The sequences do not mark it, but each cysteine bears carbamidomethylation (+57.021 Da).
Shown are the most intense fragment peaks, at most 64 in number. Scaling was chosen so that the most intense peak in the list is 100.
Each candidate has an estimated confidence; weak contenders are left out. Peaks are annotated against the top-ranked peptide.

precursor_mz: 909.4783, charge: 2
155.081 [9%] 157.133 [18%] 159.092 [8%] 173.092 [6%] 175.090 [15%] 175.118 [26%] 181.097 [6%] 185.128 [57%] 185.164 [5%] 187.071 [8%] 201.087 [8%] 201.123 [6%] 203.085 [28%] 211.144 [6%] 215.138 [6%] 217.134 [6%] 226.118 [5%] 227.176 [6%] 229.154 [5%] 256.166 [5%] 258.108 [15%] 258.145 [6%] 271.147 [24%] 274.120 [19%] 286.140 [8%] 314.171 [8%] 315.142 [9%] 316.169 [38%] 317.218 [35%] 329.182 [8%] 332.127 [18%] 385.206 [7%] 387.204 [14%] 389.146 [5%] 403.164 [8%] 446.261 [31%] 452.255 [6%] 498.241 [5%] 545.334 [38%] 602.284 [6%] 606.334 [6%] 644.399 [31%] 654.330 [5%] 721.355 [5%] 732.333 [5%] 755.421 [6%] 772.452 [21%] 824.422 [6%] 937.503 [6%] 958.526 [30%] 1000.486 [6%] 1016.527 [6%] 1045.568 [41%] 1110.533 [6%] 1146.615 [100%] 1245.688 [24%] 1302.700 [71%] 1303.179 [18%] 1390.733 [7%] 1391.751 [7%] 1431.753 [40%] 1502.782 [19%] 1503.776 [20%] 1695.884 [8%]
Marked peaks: 317.218: y3, 446.261: y4, 545.334: y5, 644.399: y6, 772.452: y7, 958.526: y8, 1045.568: y9, 1146.615: y10, 1245.688: y11, 1302.700: y12, 1431.753: y13, 1502.782: y14, 185.128: b2, 316.169: b3, 387.204: b4, 755.421: y7-NH3, 498.241: b5-H2O, 654.330: b7-H2O, 157.133: a2, 173.092: int. AE-CO, 175.090: int. AM-CO, 187.071: int. EG, 201.087: int. AE, 201.123: int. VT, 203.085: int. AM, 258.108: int. AEG, 258.145: int. GVT, 274.120: int. SW, 286.140: int. EGV, 315.142: int. WQ, 332.127: int. MAE, 385.206: int. VVEG, 389.146: int. MAEG, 403.164: int. AMAE, 159.092: imm(W), 1503.776: y14 13C
What it could be:
* LAMAEGVTSWQVVEGLK [0.99]
Modified residues: none | Elemental formula: C81H132N20O25S | Precursor error: +1.5 ppm | Explained intensity: 79% | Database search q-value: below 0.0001 | Protein: Endolytic murein transglycosylase (mltG, Q5LR61) | Location: 168-184 | Residues whose order the peaks leave open: L1-A2, G15-K17

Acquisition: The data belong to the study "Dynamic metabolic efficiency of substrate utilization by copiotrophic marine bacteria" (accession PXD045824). Species in the dataset: Alteromonas macleodii and Ruegeria pomeroyi DSS-3. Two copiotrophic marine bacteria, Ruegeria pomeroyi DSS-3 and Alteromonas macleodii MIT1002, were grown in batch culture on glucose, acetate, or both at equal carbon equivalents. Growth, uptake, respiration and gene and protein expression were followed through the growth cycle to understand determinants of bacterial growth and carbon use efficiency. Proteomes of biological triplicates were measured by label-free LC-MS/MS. Sample details: strain: DSS-3; material: cells; medium: acetate. The enzyme used for digestion was trypsin. Spectra from Orbitrap Fusion.